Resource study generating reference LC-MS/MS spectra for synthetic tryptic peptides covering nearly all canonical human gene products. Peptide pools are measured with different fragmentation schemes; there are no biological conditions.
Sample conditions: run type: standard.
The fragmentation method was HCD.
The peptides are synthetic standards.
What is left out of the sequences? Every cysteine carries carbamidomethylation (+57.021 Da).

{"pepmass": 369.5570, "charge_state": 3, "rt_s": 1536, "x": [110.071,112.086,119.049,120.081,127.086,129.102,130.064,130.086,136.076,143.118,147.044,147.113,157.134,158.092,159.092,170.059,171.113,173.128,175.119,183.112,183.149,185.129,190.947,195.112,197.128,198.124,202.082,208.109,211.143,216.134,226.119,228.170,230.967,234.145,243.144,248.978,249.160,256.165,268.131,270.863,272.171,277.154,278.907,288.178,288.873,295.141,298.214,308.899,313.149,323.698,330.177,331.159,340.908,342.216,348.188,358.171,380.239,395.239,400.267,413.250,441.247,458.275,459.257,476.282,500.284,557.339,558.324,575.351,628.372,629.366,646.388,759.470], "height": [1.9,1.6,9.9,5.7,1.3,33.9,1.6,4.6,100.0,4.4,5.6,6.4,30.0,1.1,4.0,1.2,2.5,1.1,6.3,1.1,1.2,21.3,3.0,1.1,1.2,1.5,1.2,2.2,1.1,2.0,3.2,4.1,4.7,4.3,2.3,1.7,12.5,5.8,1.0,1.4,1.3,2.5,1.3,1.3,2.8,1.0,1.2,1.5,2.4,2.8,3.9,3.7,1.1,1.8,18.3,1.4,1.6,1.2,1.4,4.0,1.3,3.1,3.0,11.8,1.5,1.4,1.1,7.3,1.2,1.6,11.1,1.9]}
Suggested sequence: YLALAVKNSK - secure, 99%
PTMs: none; Molecular formula: C51H87N13O14; Monoisotopic mass: 1105.6495 Da; Matched intensity: 79%; Backbone bonds with an ion: 8 of 9; Residues the ladder does not order: Y1-L2
Assignments:
129.102 → y1-18
130.086 → y1-17
136.076 → Y immonium
143.118 → internal-AV-28
147.113 → y1
157.134 → internal-LA-28
171.113 → internal-AV
185.129 → internal-LA
202.082 → internal-NS
216.134 → y2-18
228.170 → internal-VK
234.145 → y2
243.144 → internal-KN
249.160 → a2
256.165 → internal-ALA
277.154 → b2
288.178 → y5(2+)
298.214 → internal-LAL
323.698 → y6(2+)
330.177 → b3-18
331.159 → y3-17
342.216 → internal-VKN
348.188 → b3
380.239 → b7(2+)
413.250 → internal-AVKN
458.275 → y4-18
459.257 → y4-17
476.282 → y4
557.339 → y5-18
558.324 → y5-17
575.351 → y5
628.372 → y6-18
629.366 → y6-17
646.388 → y6
759.470 → b7